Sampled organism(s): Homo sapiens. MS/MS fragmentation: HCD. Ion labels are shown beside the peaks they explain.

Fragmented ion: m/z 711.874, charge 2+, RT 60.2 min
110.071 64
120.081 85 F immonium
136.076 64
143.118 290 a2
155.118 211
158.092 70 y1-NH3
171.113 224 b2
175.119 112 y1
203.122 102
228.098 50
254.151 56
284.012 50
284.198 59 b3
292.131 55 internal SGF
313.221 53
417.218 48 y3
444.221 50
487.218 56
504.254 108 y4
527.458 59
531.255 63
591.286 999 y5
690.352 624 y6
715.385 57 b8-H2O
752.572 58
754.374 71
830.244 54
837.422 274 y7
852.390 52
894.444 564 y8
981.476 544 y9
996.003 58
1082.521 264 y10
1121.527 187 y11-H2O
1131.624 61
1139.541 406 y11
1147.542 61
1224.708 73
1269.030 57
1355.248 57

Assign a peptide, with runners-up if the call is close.
GLLGTSGFVSSNQR
Confidence: 99%

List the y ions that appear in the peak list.
y1, y3, y4, y5, y6, y7, y8, y9, y10 and y11.

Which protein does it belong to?
Protein Smaug homolog 1 (SAMD4A, Q9UPU9), residues 612 to 625.

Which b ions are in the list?
b2 and b3.